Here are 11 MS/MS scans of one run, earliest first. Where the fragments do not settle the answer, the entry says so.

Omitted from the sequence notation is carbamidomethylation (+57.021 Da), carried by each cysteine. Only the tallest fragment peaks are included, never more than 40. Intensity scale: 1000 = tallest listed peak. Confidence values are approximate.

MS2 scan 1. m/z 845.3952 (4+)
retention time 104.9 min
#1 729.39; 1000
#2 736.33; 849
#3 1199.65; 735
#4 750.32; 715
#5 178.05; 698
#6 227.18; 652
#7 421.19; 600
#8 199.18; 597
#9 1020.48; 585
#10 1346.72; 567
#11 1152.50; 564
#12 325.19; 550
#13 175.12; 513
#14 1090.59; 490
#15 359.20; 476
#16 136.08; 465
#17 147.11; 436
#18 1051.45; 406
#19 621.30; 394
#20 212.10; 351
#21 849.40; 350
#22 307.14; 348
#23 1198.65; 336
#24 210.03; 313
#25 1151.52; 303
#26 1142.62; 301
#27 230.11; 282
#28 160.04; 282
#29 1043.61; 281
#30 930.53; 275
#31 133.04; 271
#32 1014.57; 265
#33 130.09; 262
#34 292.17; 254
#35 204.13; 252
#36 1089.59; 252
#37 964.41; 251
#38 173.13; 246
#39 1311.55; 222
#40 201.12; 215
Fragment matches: y1 +K at 147.11, y2 +C at 307.14, y3 +N at 421.19, y5 +SI at 621.30, y6 +D at 736.33, y9 +GNI at 1020.48, y10 +M at 1151.52, y11 +C at 1311.55, y1-NH3 at 130.09, b3-NH3 at 325.19, Imm-C(cam) at 133.04
Candidate peptides:
1. VNKTDTKPVQMMNMEATFCMGNIDSINCK at M+1 | 0.70
2. VN(+0.98)KTDTKPVQMMNMEATFCMGNIDSINCK | 0.10
3. VNKTDTKPVQMMN(+0.98)MEATFCMGNIDSINCK | 0.05
4. something unlisted | 0.15

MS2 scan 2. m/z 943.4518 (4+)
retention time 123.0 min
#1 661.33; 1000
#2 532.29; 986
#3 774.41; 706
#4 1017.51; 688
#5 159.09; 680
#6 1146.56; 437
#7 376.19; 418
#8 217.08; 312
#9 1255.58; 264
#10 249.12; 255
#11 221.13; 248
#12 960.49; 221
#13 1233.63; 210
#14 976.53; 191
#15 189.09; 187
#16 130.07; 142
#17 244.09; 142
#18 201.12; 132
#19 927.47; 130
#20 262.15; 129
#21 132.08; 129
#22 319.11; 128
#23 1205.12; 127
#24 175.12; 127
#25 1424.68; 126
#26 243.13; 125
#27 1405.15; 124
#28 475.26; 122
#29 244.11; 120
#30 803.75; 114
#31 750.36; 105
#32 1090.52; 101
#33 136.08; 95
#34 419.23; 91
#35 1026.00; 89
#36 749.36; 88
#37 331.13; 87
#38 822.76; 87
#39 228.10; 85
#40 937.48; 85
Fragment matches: y1 +R at 175.12, y2 +S at 262.15, y3 +N at 376.19, y4 +V at 475.26, y5 +G at 532.29, y6 +E at 661.33, y7 +L at 774.41, y8 +W at 960.49, y9 +G at 1017.51, y10 +E at 1146.56, b2 +SE at 217.08, b3 +N at 331.13, b18²⁺ at 1026.00, b22²⁺ at 1255.58, b25²⁺ +IEG at 1405.15, a2 at 189.09, int(IS) at 201.12, int(EI) at 243.13, int(EN) at 244.09, int(GW) at 244.11, Imm-W at 159.09
Candidate peptides:
1. SENPGEISLREHEVLSLCSEQDIEGWLEGVNSR at M+2 | 0.90

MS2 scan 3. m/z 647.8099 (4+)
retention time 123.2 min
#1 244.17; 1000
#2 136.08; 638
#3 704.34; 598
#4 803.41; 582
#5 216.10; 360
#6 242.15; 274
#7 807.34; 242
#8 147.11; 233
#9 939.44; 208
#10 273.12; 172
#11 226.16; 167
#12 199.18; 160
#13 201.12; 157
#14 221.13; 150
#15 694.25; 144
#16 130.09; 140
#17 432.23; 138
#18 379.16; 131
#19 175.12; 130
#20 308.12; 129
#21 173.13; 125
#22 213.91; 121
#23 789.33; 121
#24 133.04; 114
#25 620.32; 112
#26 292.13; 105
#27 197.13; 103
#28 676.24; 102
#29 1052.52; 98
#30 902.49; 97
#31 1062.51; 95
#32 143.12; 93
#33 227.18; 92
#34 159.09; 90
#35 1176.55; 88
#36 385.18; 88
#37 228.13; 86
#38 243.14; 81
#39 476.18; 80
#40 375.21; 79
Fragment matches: y1 +K at 147.11, y2 +P at 244.17, y3 +M at 375.21, y4 +G at 432.23, y7 +GSQ at 704.34, y8 +V at 803.41, y9 +V at 902.49, y10 +C at 1062.51, y11 +N at 1176.55, b2 +SQ at 216.10, b4 +ME at 476.18, b6 +SM at 694.25, b7 +L at 807.34, y1-NH3 at 130.09, y2-H2O at 226.16, b6-H2O at 676.24, b7-H2O at 789.33, int(IS-CO) at 173.13, int(LI-CO) at 199.18, int(IS) at 201.12, int(LI) at 227.18, int(LN) at 228.13, int(GSQ) at 273.12, int(GYA) at 292.13, int(SGY) at 308.12, int(SGYA) at 379.16, Imm-C(cam) at 133.04, Imm-Y at 136.08
Candidate peptides:
1. SQMESMLISGYALNCVVGSQGMPK at M+1 | 0.99

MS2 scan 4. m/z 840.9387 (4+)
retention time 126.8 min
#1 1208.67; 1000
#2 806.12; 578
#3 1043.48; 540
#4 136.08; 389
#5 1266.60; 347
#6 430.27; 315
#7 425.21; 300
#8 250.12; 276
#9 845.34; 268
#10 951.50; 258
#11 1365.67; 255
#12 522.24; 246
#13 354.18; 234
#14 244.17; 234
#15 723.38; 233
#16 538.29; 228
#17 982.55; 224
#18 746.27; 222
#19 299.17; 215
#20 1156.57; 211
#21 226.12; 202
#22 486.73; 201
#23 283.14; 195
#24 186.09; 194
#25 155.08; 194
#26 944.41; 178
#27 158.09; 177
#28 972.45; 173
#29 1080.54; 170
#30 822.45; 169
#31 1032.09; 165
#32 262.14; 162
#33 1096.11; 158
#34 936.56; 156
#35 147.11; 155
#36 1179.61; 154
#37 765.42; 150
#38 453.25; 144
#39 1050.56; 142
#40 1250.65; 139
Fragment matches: y18²⁺ at 982.55, y19²⁺ +V at 1032.09, y21²⁺ +GA at 1096.11, y24²⁺ +PGA at 1208.67, y24³⁺ at 806.12, b2 +NA at 186.09, b3 +I at 299.17, b7 at 746.27, b8 +V at 845.34, b9 +V at 944.41, a2 at 158.09, int(PGA) at 226.12, int(PGAG) at 283.14, int(PGAGA) at 354.18
Candidate peptides:
1. NAIDDGCVVPGAGAVEVAMAEALIKHKPSVKGR at M+1 | 0.90

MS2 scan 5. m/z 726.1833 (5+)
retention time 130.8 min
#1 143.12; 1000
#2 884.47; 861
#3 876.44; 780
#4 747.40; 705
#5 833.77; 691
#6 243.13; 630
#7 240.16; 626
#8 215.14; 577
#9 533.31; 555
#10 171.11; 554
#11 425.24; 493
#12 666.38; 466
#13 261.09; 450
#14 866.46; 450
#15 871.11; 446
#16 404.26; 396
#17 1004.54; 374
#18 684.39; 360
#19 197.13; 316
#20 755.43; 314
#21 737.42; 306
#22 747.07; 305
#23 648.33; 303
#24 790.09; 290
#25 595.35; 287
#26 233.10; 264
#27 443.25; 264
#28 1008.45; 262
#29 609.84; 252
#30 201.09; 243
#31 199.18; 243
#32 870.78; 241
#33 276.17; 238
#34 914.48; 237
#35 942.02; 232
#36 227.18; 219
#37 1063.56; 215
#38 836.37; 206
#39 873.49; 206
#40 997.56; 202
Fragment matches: y7 at 873.49, y8 +M at 1004.54, y10²⁺ +TI at 609.84, b2 +TL at 215.14, b2-H2O at 197.13
Candidate peptides:
1. TLVVGASYVALECAGFLTGIGLDTTIMMR(+0.98)SIPLR | 0.30
2. TLVVGASYVALECAGFLTGIGLDTTIMMRSIPLR(+0.98) | 0.05
3. something unlisted | 0.65

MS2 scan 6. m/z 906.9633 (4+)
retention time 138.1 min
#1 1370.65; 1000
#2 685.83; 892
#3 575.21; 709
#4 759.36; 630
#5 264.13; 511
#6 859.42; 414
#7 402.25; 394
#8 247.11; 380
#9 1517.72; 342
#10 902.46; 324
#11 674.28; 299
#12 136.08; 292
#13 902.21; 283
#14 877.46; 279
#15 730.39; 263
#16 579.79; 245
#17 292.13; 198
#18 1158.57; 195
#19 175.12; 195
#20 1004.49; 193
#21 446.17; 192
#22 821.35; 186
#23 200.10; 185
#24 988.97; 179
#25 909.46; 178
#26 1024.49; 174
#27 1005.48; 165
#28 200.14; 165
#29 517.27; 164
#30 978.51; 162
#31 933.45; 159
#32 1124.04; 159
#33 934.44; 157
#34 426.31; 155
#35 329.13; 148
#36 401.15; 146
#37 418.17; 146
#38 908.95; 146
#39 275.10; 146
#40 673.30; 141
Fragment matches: y1 +R at 175.12, y3 +NI at 402.25, y4 +D at 517.27, y6 +NV at 730.39, y7 +F at 877.46, y10 +SGH at 1158.57, y10²⁺ at 579.79, y12 +PD at 1370.65, y12²⁺ at 685.83, y13 +F at 1517.72, y13²⁺ at 759.36, y15²⁺ +SI at 859.42, y16²⁺ +V at 908.95, y17²⁺ +C at 988.97, y18²⁺ +A at 1024.49, y20²⁺ +AQ at 1124.04, b2 +QY at 292.13, b2-NH3 at 275.10, b4-NH3 at 446.17, b5-NH3 at 575.21, b6-H2O at 673.30, b6-NH3 at 674.28, b7-NH3 at 821.35, b8-H2O at 933.45, b8-NH3 at 934.44, b9-H2O at 1004.49, b9-NH3 at 1005.48, a2 at 264.13, precursor-NH3⁴⁺ at 902.21, int(AQ) at 200.10, int(AK) at 200.14, int(ACVS) at 418.17, int(LAKL) at 426.31, Imm-Y at 136.08, precursor-NH3⁴⁺ iso1 at 902.46, y16²⁺ iso1 at 909.46
Candidate peptides:
1. QYGNEVFLAKLIAQACVSIFPDSGHFNVDNIR at M+2 | 0.90

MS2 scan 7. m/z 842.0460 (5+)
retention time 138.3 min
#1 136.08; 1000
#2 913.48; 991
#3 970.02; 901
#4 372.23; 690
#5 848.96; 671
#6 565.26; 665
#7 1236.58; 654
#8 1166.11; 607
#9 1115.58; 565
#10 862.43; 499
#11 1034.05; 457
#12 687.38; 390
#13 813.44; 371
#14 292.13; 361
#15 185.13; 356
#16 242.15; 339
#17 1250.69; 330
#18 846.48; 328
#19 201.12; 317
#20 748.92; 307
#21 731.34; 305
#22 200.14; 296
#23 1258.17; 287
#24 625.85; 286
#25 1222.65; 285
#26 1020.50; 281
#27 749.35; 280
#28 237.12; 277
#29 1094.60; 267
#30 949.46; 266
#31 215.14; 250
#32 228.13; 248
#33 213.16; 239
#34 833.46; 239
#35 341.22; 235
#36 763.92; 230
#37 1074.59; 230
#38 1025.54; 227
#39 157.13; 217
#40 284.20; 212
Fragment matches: y3 +PQK at 372.23, y9 at 1094.60, y11 +GV at 1250.69, y11²⁺ at 625.85, y13²⁺ +FV at 748.92, y14²⁺ +E at 813.44, y15²⁺ +A at 848.96, y16²⁺ +E at 913.48, y17²⁺ +L at 970.02, y18²⁺ +Q at 1034.05, y19²⁺ +Y at 1115.58, y20²⁺ +T at 1166.11, y21²⁺ +L at 1222.65, y22²⁺ +A at 1258.17, b5 at 565.26, b7 +PS at 749.35, b8 +L at 862.43, b9 +S at 949.46, b10 +A at 1020.50, b12 +TD at 1236.58, y18-NH3²⁺ at 1025.54, b7-H2O at 731.34, int(LA-CO) at 157.13, int(LA) at 185.13, int(QV-CO) at 200.14, int(SL) at 201.12, int(VL) at 213.16, int(LT) at 215.14, int(QV) at 228.13, int(IQ) at 242.15, int(VLA) at 284.20, int(YQ) at 292.13, int(IQV) at 341.22, Imm-Y at 136.08
Candidate peptides:
1. KTGDYPSLSATDIQVLALTYQLEAEFVGVSHLKQEPQK at M+2 | 0.95

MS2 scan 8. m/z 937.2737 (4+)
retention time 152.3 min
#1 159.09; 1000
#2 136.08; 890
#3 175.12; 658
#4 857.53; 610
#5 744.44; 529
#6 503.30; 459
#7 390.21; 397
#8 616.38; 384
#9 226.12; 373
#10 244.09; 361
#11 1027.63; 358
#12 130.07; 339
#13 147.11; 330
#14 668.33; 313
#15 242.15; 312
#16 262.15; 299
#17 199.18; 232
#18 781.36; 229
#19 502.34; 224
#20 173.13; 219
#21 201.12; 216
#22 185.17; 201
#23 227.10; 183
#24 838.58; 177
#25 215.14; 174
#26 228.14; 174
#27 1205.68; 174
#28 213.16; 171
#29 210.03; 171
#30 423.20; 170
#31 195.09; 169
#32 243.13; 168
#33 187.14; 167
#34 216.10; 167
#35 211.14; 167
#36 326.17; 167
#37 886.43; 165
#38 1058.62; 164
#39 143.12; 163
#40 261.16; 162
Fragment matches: y1 +R at 175.12, y2 +S at 262.15, y3 +Q at 390.21, y4 +L at 503.30, y5 +L at 616.38, y6 +Q at 744.44, y7 +L at 857.53, y9 +GI at 1027.63, b2 +IP at 211.14, int(LS-CO) at 173.13, int(LS) at 201.12, int(EL-CO) at 215.14, int(QS) at 216.10, int(PQ) at 226.12, int(PE) at 227.10, int(LQ) at 242.15, int(EL) at 243.13, Imm-W at 159.09
Candidate peptides:
1. IPEFELLWKDIIHNPQALSPQFTGILQLLQSR at M+1 | 0.85
2. something unlisted | 0.15

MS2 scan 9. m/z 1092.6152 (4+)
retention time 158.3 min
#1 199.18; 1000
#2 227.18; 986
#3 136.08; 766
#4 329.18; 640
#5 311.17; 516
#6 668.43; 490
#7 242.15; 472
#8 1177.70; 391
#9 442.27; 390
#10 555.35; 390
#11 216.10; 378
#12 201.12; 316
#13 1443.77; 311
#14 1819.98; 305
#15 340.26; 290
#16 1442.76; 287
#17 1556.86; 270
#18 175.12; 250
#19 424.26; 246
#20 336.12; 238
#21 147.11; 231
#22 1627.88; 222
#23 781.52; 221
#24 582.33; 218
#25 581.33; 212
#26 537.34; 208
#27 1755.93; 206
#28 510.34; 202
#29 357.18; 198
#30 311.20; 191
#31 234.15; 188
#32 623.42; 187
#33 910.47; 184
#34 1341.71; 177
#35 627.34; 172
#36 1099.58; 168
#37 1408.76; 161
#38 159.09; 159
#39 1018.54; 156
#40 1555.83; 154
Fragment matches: y1 +K at 147.11, y4 +HLI at 510.34, y5 +L at 623.42, y10 at 1177.70, y12 +CA at 1408.76, y16 at 1819.98, b2 +LI at 227.18, b3 +I at 340.26, b5 +SQ at 555.35, b6 +L at 668.43, b7 +L at 781.52, b5-H2O at 537.34, a2 at 199.18, int(IS) at 201.12, int(SQ) at 216.10, int(QL) at 242.15, int(ISQ-H2O) at 311.17, int(ISQ) at 329.18, int(YDG) at 336.12, int(INE) at 357.18, int(IISQ) at 442.27, Imm-Y at 136.08
Candidate peptides:
1. LIISQLLYDGYISIANGLINEIKPQSVCAPSEQLLHLIK at M+3 | 0.65
2. LIISQLLYDGYISIAN(+0.98)GLINEIKPQSVCAPSEQLLHLIK at M+2 | 0.20
3. something unlisted | 0.15

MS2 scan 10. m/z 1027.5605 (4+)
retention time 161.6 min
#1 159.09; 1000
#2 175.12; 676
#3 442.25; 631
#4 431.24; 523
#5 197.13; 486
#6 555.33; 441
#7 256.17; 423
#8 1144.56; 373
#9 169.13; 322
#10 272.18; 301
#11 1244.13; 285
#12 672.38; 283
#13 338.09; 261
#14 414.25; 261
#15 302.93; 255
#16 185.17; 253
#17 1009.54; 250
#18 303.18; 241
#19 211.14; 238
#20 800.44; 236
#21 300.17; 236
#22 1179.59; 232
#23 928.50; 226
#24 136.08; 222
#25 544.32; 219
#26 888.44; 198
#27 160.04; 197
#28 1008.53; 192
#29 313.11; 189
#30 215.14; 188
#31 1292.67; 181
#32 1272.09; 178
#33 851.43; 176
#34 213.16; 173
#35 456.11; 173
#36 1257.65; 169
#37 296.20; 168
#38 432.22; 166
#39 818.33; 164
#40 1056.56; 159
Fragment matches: y1 +R at 175.12, y2 +Q at 303.18, y3 +Q at 431.24, y4 +L at 544.32, y5 +Q at 672.38, y6 +Q at 800.44, y7 +Q at 928.50, y8 +Q at 1056.56, y20²⁺ at 1244.13, b3 +AAL at 256.17, b4 +W at 442.25, b5 +I at 555.33, b11 at 1179.59, b12 +I at 1292.67, a4 at 414.25, int(PV-CO) at 169.13, int(LV-CO) at 185.17, int(PV) at 197.13, int(LP) at 211.14, int(LV) at 213.16, int(LW-CO) at 272.18, int(PVV) at 296.20, int(LW) at 300.17, Imm-W at 159.09
Candidate peptides:
1. AALWIGTTSFMILVLPVVFETEKLQMEQQQQLQQR at M+3 | 0.90

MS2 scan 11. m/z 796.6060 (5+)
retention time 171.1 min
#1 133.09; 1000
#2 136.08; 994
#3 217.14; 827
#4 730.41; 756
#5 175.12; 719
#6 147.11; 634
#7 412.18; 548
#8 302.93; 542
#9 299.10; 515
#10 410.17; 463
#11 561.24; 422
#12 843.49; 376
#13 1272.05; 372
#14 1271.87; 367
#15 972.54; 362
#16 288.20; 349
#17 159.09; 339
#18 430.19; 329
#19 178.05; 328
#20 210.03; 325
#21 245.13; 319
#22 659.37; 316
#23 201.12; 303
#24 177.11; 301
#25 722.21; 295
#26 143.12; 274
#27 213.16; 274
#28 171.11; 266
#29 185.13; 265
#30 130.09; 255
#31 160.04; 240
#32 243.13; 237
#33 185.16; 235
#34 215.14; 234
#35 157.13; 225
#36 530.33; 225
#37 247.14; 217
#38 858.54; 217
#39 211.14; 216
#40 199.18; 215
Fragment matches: y1 +R at 175.12, y2 +L at 288.20, y4 +EL at 530.33, y5 +E at 659.37, y6 +A at 730.41, y7 +L at 843.49, y8 +E at 972.54, b2 +MI at 245.13, a2 at 217.14
Candidate peptides:
1. MIVMASHM(+15.99)QEQEVGDGTNFVLVFAGALLELAEELLR at M+2 | 0.25
2. MIVM(+15.99)ASHMQEQEVGDGTNFVLVFAGALLELAEELLR at M+2 | 0.25
3. something unlisted | 0.50

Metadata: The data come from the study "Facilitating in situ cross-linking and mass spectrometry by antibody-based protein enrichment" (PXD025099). Species of origin: Homo sapiens. The sample: material: cells; treatment: in situ cross-linking with DSS; extract: anti-CCT antibody immunoprecipitation. The protease used was trypsin. MS2 spectra: HCD, acquired on Q Exactive HF.